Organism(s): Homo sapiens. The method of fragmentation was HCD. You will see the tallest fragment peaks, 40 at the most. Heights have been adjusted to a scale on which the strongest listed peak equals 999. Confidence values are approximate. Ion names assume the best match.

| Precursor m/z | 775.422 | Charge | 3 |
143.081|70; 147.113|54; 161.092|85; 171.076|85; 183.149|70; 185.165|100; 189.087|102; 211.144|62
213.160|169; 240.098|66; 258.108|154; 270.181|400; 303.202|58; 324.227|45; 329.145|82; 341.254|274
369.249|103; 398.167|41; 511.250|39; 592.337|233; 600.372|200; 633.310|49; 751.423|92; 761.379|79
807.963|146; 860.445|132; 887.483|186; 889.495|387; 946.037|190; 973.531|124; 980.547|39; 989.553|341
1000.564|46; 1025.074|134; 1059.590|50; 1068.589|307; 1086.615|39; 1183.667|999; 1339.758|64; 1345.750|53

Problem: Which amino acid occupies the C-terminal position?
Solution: Lysine, symbol K.

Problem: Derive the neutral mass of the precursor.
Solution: The m/z less the proton mass (1.00728), all multiplied by 3, is 2323.244 Da.

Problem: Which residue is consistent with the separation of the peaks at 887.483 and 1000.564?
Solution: Gap: 113.081 | Match: leucine or isoleucine (L/I) | Residue mass: 113.084

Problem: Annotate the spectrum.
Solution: 147.113: y_1; 303.202: y_3; 600.372: y_6; 887.483: y_9; 1000.564: y_10; 751.423: y_14(2+); 807.963: y_15(2+); 889.495: y_16(2+); 946.037: y_17(2+); 989.553: y_18(2+); 1025.074: y_19(2+); 1068.589: y_20(2+); 189.087: b_2; 980.547: y_18-18(2+); 1059.590: y_20-18(2+); 171.076: b_2-18; 258.108: b_3-18; 329.145: b_4-18; 161.092: a_2; 270.181: internal LGV

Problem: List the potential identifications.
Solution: STSASLYIRPTFIGTEPSLGVK
Assignment confidence: 99%

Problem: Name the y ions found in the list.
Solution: y1, y3, y6, y9, y10, y14, y15, y16, y17, y18, y19 and y20.

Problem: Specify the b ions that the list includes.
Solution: b2.